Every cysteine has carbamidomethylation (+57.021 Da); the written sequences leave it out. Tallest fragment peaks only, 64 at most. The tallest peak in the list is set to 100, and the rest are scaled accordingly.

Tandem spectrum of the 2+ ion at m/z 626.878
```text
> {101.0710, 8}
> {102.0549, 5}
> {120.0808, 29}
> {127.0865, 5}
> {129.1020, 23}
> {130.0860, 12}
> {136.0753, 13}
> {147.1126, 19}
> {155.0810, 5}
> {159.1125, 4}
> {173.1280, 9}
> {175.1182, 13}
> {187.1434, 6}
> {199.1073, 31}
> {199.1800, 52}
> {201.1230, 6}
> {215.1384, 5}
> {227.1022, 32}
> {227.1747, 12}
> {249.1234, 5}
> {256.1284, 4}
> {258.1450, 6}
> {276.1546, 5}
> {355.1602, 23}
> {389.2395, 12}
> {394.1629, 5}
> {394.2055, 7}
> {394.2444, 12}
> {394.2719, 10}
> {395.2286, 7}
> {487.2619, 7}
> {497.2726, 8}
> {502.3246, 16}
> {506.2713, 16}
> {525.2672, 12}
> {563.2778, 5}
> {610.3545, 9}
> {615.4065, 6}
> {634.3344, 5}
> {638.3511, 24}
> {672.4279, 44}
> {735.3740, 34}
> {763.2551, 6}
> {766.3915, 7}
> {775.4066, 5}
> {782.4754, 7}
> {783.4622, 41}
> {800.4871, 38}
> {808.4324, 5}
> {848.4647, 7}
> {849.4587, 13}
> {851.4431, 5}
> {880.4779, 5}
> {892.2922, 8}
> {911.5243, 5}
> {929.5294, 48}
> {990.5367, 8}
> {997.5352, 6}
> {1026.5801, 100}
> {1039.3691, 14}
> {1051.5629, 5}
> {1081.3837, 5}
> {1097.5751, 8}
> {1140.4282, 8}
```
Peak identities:
ion	m/z
immonium Q	101.0710
immonium E	102.0549
y1-H2O	129.1020
y1-NH3	130.0860
y1	147.1126
int(PE-CO)	199.1073
a2	199.1800
int(PE)	227.1022
b2	227.1747
y2-H2O	258.1450
y2	276.1546
int(PEQ)	355.1602
y3	389.2395
y4	502.3246
int(PEQGL)	525.2672
a6	610.3545
y5	615.4065
b6	638.3511
y6	672.4279
y7-H2O	782.4754
y7-NH3	783.4622
y7	800.4871
y8-H2O	911.5243
y8	929.5294
y9	1026.5801
Assignment: LLPEQGLLLEK
ID confidence: 0.99
Next best: none found
Molecular formula: C58H101N13O17; Calculated mass: 1251.7438 Da; Explained intensity: 64%; Bonds covered: 9 of 10; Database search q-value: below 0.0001

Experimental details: The biological material was derived from Schistosoma mansoni. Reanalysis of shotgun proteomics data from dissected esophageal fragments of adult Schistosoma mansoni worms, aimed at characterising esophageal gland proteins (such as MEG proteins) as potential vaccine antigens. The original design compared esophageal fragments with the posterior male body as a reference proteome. Recorded for this sample: material: esophageal fragment of adult worm; time: adult, 45 days after mouse infection. Protein digestion was performed with trypsin. The mass spectrometer was Q Exactive HF.